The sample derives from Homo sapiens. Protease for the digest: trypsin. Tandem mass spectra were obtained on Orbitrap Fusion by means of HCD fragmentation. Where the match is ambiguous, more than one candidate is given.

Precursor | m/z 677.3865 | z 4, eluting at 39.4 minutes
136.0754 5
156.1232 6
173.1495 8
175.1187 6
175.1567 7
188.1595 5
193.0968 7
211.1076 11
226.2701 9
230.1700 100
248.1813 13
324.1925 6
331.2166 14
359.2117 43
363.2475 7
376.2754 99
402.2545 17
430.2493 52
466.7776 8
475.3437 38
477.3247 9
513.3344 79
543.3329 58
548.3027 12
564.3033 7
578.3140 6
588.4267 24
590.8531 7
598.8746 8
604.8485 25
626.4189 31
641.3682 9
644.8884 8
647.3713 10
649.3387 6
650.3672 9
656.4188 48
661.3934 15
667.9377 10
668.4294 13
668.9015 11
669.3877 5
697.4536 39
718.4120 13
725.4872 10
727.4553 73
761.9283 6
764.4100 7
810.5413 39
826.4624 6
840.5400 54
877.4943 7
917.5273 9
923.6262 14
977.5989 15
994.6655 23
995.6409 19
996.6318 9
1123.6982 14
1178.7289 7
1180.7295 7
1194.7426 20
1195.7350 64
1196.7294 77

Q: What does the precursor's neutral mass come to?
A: 2705.517 Da, calculated as (m/z − 1.00728) × 4.

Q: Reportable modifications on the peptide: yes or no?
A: Yes, list a TMT 6/10/11-plex tag on the N-terminus, a TMT 6/10/11-plex tag on K2 and a TMT 6/10/11-plex tag on K17.

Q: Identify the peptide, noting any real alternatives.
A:
* [TMT6plex]-TK[TMT6plex]DEYLINSQTTEHIVK[TMT6plex]: 99%

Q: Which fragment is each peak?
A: {"376.2754": "y1", "475.3437": "y2", "588.4267": "y3", "725.4872": "y4", "363.2475": "y4^2", "331.2166": "b1", "402.2545": "b3^2", "466.7776": "b4^2", "548.3027": "b5^2", "604.8485": "b6^2", "661.3934": "b7^2", "718.4120": "b8^2", "761.9283": "b9^2", "136.0754": "imm. Y", "230.1700": "whole tag"}

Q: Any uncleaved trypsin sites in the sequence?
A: 1 (after K2).

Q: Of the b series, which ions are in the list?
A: b1, b3, b4, b5, b6, b7, b8 and b9.

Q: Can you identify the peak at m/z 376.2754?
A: The identity of the m/z 376.2754 peak is y1: the last residue (K), charge 1+.

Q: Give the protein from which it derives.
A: Isoleucine--tRNA ligase, mitochondrial (IARS2, Q9NSE4), residues 539 to 555.